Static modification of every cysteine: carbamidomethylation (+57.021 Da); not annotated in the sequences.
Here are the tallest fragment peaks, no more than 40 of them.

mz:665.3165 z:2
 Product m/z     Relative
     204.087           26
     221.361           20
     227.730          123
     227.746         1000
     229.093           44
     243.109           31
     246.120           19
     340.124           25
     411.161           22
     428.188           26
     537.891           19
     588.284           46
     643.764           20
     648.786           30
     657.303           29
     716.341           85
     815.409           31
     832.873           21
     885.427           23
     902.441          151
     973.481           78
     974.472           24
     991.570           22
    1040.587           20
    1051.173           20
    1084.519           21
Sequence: GGNQASVQNGNAGR [high]
Modified residues: none; Elemental formula: C50H84N22O21; Cleavages seen: 6 of 13; Residues the ladder does not order: G1-N3, N9-R14
What each peak is: 902.441: y9, 716.341: y7, 973.481: y10, 588.284: y6, 229.093: b3, 815.409: y8, 243.109: internal GNA, 428.188: b5, 340.124: b4-NH3, 411.161: b5-NH3, 1084.519: y11-NH3

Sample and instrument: For digestion, trypsin was used. Fragmentation was done with HCD.